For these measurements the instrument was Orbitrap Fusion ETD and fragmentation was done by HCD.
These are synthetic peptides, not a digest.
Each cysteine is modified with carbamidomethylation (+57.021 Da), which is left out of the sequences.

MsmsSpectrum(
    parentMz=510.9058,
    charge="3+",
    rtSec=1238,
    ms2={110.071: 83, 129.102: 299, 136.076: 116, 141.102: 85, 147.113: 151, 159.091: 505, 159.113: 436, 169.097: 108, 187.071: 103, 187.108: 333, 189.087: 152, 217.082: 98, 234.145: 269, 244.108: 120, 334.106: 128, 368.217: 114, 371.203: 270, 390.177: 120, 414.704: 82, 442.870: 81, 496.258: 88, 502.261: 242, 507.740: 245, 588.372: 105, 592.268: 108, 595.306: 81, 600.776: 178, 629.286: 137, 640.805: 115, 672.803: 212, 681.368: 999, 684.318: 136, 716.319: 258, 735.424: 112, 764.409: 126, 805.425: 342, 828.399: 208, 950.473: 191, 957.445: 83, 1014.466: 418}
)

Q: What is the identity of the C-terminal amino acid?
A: K (lysine).

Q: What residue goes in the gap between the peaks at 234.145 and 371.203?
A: A difference of 137.058 is observed; it matches histidine (H), residue mass 137.059.

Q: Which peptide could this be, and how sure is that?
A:
#1 VSSGWGEM[Oxidation]PNVHSK 0.99

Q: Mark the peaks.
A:
147.113 → y1
234.145 → y2
371.203 → y3
681.368 → y6
828.399 → y7
414.704 → y7(2+)
957.445 → y8
1014.466 → y9
507.740 → y9(2+)
600.776 → y10(2+)
629.286 → y11(2+)
672.803 → y12(2+)
716.319 → y13(2+)
187.108 → b2
129.102 → y1-H2O
764.409 → y7-CH4SO
950.473 → y9-CH4SO
592.268 → y10-NH3(2+)
640.805 → y12-CH4SO(2+)
684.318 → y13-CH4SO(2+)
169.097 → b2-H2O
159.113 → a2
187.071 → internal GE
244.108 → internal GW
334.106 → internal GEM[Oxidation]
110.071 → immonium H
159.091 → immonium W

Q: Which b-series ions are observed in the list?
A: b2.

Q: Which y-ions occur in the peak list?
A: y1, y2, y3, y6, y7, y8, y9, y10, y11, y12 and y13.

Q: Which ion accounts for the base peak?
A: The peak at m/z 681.368 is the ion y6, which here means the last 6 residues (PNVHSK), charge 1+.